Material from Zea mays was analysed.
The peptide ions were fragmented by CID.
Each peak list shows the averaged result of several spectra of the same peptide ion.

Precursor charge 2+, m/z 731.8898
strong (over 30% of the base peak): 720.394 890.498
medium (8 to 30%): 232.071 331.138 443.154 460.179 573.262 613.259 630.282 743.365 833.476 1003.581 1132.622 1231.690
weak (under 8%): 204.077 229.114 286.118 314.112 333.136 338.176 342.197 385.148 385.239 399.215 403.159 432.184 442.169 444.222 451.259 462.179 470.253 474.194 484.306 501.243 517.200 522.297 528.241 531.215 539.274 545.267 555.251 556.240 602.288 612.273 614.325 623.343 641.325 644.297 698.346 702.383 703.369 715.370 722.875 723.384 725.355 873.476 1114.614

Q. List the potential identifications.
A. C(cam)AVELGIPTAIYR, very strong

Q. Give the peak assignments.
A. y(6) 720.39, y(8) 890.50, b(4) 460.18, y(9) 1003.58, b(3) 331.14, b(6) 630.28, y(10) 1132.62, b(5) 573.26, b(7) 743.37, y(7) 833.48, b(2) 232.07, y(11) 1231.69, a(5) 545.27, a(7) 715.37, a(2) 204.08, precursor-H2O²⁺ isotope 723.38, a(4) 432.18, precursor-H2O²⁺ 722.88, a(6) 602.29, y(2) 338.18, y(6)-NH3 703.37, y(5) 623.34, int VELG 399.22, b(5)-H2O 555.25, b(4)-H2O 442.17, b(6)-H2O 612.27, y(3) 451.26, y(4) 522.30, int VEL 342.20, b(7)-H2O 725.36, y(10)-H2O 1114.61, int VE 229.11, y(6)-H2O 702.38, y(8)-NH3 873.48

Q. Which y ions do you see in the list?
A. y2, y3, y4, y5, y6, y7, y8, y9, y10 and y11.

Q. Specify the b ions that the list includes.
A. b2, b3, b4, b5, b6 and b7.